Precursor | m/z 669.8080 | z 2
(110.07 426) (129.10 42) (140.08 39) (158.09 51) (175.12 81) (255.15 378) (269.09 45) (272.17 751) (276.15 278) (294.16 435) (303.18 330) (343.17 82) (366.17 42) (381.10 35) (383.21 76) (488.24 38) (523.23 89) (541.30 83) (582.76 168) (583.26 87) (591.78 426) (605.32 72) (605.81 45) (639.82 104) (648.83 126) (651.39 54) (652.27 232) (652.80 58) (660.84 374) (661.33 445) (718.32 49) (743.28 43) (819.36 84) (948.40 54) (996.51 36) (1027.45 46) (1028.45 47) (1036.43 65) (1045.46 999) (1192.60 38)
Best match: GVHPETGENDQR [almost certain, 99%]
PTMs: none; Formula: C53H83N19O22; Calculated mass: 1337.5960 Da; Precursor error: +4.1 ppm; Intensity explained: 48%; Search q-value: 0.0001; Protein match: Elongation factor G (fusA, A0A8S0W1Y7); Organism: Acididesulfobacillus acetoxydans; Precursor neutral mass: 1337.601 Da
Assignments: imm. H (110.07), a2 (129.10), y1-NH3 (158.09), y1 (175.12), b3-H2O (276.15), b3 (294.16), y2 (303.18), y9²⁺ (523.23), y10-H2O²⁺ (582.76), y10-NH3²⁺ (583.26), y6 (718.32), y7 (819.36), y8 (948.40), y9-H2O (1027.45), y9-H2O isotope (1028.45), b10 (1036.43), y9 (1045.46)

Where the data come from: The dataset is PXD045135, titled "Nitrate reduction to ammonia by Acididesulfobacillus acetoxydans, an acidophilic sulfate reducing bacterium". This sample is of Acididesulfobacillus acetoxydans origin. Recorded for this sample: strain: DSM 29876; material: cells; medium: anoxic basal medium with glycerol and yeast extract; time: mid-exponential phase; treatment: sulfate as electron acceptor (20 mM sulfate). Cleavage enzyme: trypsin. The peptide ions were fragmented by HCD; the mass spectrometer was Orbitrap Exploris 480.